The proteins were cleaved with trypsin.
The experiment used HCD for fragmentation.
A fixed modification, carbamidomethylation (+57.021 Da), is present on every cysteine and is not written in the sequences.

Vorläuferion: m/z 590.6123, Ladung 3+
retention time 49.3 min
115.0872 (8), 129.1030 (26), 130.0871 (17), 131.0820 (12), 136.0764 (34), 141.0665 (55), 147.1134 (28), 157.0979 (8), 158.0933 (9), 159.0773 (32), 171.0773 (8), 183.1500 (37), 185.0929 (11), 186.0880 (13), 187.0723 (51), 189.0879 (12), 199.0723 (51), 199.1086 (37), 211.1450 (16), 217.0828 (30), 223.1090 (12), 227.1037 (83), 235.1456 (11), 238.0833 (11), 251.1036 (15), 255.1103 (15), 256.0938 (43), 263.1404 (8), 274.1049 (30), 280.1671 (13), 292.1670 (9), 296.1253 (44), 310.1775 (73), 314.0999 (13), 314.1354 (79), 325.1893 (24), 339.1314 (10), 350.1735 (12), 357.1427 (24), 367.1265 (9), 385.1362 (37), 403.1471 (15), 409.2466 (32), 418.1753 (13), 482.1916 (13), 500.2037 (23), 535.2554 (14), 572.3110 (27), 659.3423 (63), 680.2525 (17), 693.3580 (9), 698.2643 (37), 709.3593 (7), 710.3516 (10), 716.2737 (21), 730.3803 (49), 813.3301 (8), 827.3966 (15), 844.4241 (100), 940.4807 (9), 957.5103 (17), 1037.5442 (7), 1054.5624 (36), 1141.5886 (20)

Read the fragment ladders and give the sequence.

Neutral precursor mass: 1768.815 Da, from m/z 590.6123 at charge 3+.

y series | from C-terminus | start H2O + H+ (19.018):
y1 147.1134: +128.0956 = K
y2 310.1775: +163.0641 = Y
y3 409.2466: +99.0691 = V
y4 572.3110: +163.0644 = Y
y5 659.3423: +87.0313 = S
y6 730.3803: +71.0380 = A
y7 844.4241: +114.0438 = N
y8 957.5103: +113.0862 = L/I
y9 1054.5624: +97.0521 = P
y10 1141.5886: +87.0262 = S
Delta (MH+ - last y): 628.23 = a stretch that the mass alone does not identify

From the N-terminus, the b series, with one proton (1.007) as its origin:
b? 187.0723: +186.0650 = perhaps W, or A + D, or E + G (order unknown)
b? 274.1049: +87.0326 = S
b? 403.1471: +129.0422 = E
b? 500.2037: +97.0566 = P
b? 716.2737: +216.0700 = perhaps D + T, or E + S (order unknown)
b? 813.3301: +97.0564 = P

From b 500.2037, y 1141.5886 and the neutral mass: 129.04 = E

These singly charged ions give only part of the sequence: <186.0650>SEPESPLNASYVYK. L = Leu or Ile.

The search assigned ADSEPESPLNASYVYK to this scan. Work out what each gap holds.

Gap 186.0650 -> AD (186.064)
Peptide mass: 1768.816 Da (calculated).

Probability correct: 99%
Fragment assignments: y1 = 147.1134; y2 = 310.1775; y3 = 409.2466; y4 = 572.3110; y5 = 659.3423; y6 = 730.3803; y7 = 844.4241; y8 = 957.5103; y9 = 1054.5624; y10 = 1141.5886; b2 = 187.0723; b3 = 274.1049; b4 = 403.1471; b5 = 500.2037; b7 = 716.2737; b8 = 813.3301; y1-H2O = 129.1030; y1-NH3 = 130.0871; y2-H2O = 292.1670; y7-NH3 = 827.3966; y8-NH3 = 940.4807; y9-NH3 = 1037.5442; b3-H2O = 256.0938; b4-H2O = 385.1362; b5-H2O = 482.1916; b7-H2O = 698.2643; a2 = 159.0773; internal SP-CO = 157.0979; internal NA-CO = 158.0933; internal PL-CO = 183.1500; internal SP = 185.0929; internal NA = 186.0880; internal SE-CO = 189.0879; internal SE-H2O = 199.0723; internal EP-CO = 199.1086; internal PL = 211.1450; internal SE = 217.0828; internal SY-CO = 223.1090; internal EP = 227.1037; internal YV-CO = 235.1456; internal SY = 251.1036; internal YV = 263.1404; internal SEP-H2O = 296.1253; internal SEP = 314.1354; internal PLN = 325.1893; internal SYV = 350.1735; Y immonium = 136.0764